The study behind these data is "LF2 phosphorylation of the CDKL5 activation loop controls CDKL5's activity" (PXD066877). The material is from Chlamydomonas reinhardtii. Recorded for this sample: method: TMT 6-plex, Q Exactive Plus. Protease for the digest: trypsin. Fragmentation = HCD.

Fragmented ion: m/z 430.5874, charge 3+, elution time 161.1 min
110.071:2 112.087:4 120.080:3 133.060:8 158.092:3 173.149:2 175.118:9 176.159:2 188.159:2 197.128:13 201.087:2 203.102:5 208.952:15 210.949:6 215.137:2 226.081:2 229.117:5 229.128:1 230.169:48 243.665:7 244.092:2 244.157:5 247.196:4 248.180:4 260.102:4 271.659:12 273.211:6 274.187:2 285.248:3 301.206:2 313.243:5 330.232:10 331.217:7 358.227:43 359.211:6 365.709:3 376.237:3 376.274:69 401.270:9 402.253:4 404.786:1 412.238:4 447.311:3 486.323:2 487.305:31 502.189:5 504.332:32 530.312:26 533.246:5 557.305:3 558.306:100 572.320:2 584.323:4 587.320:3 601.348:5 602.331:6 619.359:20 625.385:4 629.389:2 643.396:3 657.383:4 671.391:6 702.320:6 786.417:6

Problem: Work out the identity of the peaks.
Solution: 376.274: y1 +K[TMT6plex] | 504.332: y2 +Q | 619.359: y3 +D | 358.227: b1 +[TMT6plex]-Q | 558.306: b3 +AE | 671.391: b4 +I | 786.417: b5 +D | 486.323: y2-H2O | 487.305: y2-NH3 | 244.157: y2-NH3++ | 601.348: y3-H2O | 602.331: y3-NH3 | 412.238: b2-NH3 | 330.232: a1 | 401.270: a2 | 530.312: a3 | 643.396: a4 | 201.087: internal AE | 229.117: internal ID | 244.092: internal DQ | 230.169: whole tag

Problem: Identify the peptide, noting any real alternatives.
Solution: [TMT6plex]-QAEIDQK[TMT6plex] 95%

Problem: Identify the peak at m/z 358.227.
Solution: The m/z 358.227 peak is b1, meaning the first residue (Q), charge 1+.

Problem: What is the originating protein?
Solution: Enolase (ENO, P31683), residues 24 to 30; the same sequence is also encoded elsewhere (other genes: 1).

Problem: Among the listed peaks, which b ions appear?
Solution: b1, b3, b4 and b5.